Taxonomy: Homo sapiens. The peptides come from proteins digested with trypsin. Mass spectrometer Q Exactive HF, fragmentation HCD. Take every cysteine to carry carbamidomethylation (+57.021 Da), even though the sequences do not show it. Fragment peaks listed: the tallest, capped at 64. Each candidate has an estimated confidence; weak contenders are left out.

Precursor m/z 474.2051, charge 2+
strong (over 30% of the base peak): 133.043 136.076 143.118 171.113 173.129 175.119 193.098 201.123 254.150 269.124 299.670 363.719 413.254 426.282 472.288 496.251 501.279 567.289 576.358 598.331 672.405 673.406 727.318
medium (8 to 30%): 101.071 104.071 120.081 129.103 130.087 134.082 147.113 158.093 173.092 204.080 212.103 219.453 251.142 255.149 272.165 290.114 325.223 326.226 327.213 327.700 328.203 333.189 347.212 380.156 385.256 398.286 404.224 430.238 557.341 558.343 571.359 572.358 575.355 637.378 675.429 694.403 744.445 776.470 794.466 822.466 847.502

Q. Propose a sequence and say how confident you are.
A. GYCAYGTR (confidence 0.99)

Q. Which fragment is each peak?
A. immonium C(cam) = 133.043, immonium Y = 136.076, y1-17 = 158.093, y1 = 175.119, a2 = 193.098, y3 = 333.189, y4 = 496.251, y5 = 567.289, y6 = 727.318

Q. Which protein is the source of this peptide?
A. E3 ubiquitin-protein ligase makorin-2 (MKRN2, Q9H000), residues 43 to 50.

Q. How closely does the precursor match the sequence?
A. Since the calculated m/z is 474.2056, the error works out to -1.1 ppm.

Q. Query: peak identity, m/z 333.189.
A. That peak, m/z 333.189, is y3: the last 3 residues (GTR), charge 1+.